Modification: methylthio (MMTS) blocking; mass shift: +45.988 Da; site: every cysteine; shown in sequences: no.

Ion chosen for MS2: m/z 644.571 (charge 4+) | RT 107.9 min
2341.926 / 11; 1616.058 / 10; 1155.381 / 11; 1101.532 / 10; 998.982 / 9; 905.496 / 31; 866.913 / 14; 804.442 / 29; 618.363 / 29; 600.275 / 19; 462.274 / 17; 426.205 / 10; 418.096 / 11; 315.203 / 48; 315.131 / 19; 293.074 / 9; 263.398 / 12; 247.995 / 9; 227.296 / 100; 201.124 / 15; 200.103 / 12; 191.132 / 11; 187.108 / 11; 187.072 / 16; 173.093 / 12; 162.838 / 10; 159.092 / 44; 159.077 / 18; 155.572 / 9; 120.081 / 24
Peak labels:
120.08	immonium F
159.08	a2
159.09	immonium W
173.09	int TA
187.07	b2
187.11	int VS
200.10	int AQ
201.12	y2-NH3
315.13	b3
315.20	y3
462.27	y4
600.28	b5
618.36	y6
804.44	y7
905.50	y8
First choice: GEQWVSNTAQADVNAVTWGVFPAK (90%)
Calculated monoisotopic mass: 2574.2503 Da
Bonds covered: 8 of 23
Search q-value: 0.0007
Neutral mass: 2574.255 Da

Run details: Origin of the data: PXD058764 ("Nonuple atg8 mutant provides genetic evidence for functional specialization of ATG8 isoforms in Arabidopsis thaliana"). Origin (species): Arabidopsis thaliana. Sample details: strain: Col-0; material: seedlings, 7-day-old; extract: streptavidin pull-down of biotinylated proteins, on-bead trypsin digest. Enzymatic digestion was performed using trypsin. Spectra were acquired by HCD fragmentation; the instrument was Orbitrap Exploris 480.